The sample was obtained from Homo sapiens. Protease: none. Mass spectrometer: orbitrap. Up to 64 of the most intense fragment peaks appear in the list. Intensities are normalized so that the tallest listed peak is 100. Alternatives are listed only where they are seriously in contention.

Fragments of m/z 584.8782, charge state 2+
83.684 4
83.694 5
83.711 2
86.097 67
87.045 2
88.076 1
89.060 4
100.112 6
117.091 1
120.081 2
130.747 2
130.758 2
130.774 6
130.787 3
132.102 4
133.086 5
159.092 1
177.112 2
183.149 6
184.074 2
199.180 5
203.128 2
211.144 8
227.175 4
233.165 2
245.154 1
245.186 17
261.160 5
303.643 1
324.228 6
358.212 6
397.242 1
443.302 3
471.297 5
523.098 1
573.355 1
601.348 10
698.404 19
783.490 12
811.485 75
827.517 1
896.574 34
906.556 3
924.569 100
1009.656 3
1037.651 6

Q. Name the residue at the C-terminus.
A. Leucine or isoleucine, symbol L/I.

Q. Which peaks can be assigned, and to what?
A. 132.102: y1, 245.186: y2, 601.348: b5, 698.404: b6, 811.485: b7, 924.569: b8, 1037.651: b9, 227.175: y2-H2O, 397.242: b7-H2O++, 906.556: b8-H2O, 573.355: a5, 783.490: a7, 896.574: a8, 1009.656: a9, 183.149: int LP-CO, 211.144: int LP, 324.228: int LPL, 86.097: immonium L/I

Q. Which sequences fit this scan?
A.
- MRLSLPLLLL - firm

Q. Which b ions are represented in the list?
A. b5, b6, b7, b8 and b9.

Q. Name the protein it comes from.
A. Marginal zone B- and B1-cell-specific protein (MZB1, Q8WU39), residues 1 to 10.

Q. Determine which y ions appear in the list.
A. y1 and y2.

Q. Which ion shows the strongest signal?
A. m/z 924.569 is labelled b8, which refers to the first 8 residues (MRLSLPLL), charge 1+.